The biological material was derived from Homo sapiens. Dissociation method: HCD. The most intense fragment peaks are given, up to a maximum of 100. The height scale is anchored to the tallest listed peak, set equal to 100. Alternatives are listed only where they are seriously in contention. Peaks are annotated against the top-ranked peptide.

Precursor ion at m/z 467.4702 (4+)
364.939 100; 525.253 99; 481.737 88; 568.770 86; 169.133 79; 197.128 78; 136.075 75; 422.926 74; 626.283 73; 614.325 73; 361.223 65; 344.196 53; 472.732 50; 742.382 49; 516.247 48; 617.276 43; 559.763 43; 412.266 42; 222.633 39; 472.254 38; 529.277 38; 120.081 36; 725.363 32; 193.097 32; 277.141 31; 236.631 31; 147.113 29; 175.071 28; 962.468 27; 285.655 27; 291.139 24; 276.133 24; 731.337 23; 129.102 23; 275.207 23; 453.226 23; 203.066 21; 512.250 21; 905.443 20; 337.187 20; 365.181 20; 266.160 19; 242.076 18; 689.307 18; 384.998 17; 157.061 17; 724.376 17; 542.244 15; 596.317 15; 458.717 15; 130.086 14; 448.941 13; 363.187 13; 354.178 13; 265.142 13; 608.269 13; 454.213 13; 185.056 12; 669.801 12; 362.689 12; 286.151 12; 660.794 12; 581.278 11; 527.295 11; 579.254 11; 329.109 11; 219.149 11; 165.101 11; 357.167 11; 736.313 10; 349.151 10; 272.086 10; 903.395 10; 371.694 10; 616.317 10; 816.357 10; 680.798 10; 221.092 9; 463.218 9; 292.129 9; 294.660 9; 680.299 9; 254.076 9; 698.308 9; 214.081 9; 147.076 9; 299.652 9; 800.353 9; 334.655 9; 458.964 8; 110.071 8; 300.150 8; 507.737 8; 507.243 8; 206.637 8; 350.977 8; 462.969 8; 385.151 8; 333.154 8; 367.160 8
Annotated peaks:
ion	m/z
y1 +K	147.113
y2 +K	275.207
y3 +H	412.266
y3++	206.637
y4 +D	527.295
y5 +S	614.325
y6 +Q	742.382
y6++	371.694
y7 +Y	905.443
y7++	453.226
y8 +G	962.468
y8++	481.737
y9++ +S	525.253
y10++ +S	568.770
y11++ +D	626.283
y12++ +S	669.801
y13++ +G	698.308
b2 +PV	197.128
b3 +F	344.196
b4 +Q	472.254
b5 +G	529.277
b7 +SD	731.337
y1-H2O	129.102
y1-NH3	130.086
y5-H2O	596.317
y6-H2O	724.376
y6-NH3	725.363
y6-H2O++	362.689
y8-H2O++	472.732
y9-H2O++	516.247
y10-H2O++	559.763
y11-H2O++	617.276
y12-H2O++	660.794
y13-H2O++	689.307
b5-NH3	512.250
b8-H2O	800.353
a2	169.133
precursor-H2O++++	462.969
precursor-NH3++++	463.218
int(SS-CO)	147.076
int(SS-H2O)	157.061
int(SS)	175.071
int(SD-H2O)	185.056
int(GY-CO)	193.097
int(SD)	203.066
int(GY)	221.092
int(HK)	266.160
int(FQ)	276.133
int(YQ)	292.129
int(FQG)	333.154
int(GYQ)	349.151
H immonium	110.071
F immonium	120.081
Y immonium	136.075
Call: PVFQGSDSSGYQSDHKK, secure
Molecular formula: C80H119N23O29
Theoretical neutral mass: 1865.8544 Da
Mass error: -1.4 ppm
Intensity explained: 67%
From protein: DNA-directed RNA polymerase I subunit RPA43 (POLR1F, Q3B726)
Taxon: Homo sapiens
Observed mass: 1865.852 Da